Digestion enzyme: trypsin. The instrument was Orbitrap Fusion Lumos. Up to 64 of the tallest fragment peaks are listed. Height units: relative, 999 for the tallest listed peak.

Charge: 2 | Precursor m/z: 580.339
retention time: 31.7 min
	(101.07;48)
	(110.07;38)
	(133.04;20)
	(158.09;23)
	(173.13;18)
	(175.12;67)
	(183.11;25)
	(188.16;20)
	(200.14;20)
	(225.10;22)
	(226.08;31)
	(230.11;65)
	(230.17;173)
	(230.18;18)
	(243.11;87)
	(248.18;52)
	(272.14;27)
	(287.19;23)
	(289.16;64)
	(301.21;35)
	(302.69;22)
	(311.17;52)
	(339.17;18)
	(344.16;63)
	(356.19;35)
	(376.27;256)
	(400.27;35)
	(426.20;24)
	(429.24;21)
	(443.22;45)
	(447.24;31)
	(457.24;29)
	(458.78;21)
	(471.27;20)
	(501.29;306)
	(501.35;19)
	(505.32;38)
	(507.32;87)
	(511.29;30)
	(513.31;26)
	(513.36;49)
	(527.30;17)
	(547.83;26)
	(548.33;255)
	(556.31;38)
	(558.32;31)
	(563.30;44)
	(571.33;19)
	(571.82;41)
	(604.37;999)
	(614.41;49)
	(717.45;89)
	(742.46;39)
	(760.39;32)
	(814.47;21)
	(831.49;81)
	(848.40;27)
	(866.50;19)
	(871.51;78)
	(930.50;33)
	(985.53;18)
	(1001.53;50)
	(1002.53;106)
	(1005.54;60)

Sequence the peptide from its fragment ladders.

Converting the precursor at m/z 580.339 (2+) to neutral mass gives 1158.663 Da.

y ladder from the C-terminus, baseline water + proton = 19.018:
y1 376.27: +357.25 = K(+229.16)
y2 507.32: +131.05 = M
y3 604.37: +97.05 = P
y4 717.45: +113.08 = L/I
y5 831.49: +114.04 = N
Step from the last y ion to MH+: 328.18 = residues left unassigned

Stepping through the b ions from the N-terminus, beginning from a proton (1.007):
b 443.22: +442.21 = residues left unassigned
b 556.31: +113.09 = L/I
Difference between MH+ less water and the last b ion: 585.35 = residues left unassigned

What the steps support is <328.18>NLPMK(tmt); they leave the rest open. I and L are not distinguished.

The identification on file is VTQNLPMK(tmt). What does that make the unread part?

The gap of 328.18 is VTQ, calculated 328.175.
Calculated mass 1158.663 Da; observed 1158.663 Da.

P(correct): 99%
What each peak is:
imm(Q)	101.07
a2+	173.13
b2-H2O+	183.11
int TQ	230.11
cleaved tag	230.17
int QN	243.11
b3-H2O+	311.17
int TQN	344.16
int QNL	356.19
y1+	376.27
b4-NH3+	426.20
b4+	443.22
int TQNL	457.24
y2+	507.32
b5+	556.31
p-H2O++	571.33
p-NH3++	571.82
y3+	604.37
y4+	717.45
y5-NH3+	814.47
y5+	831.49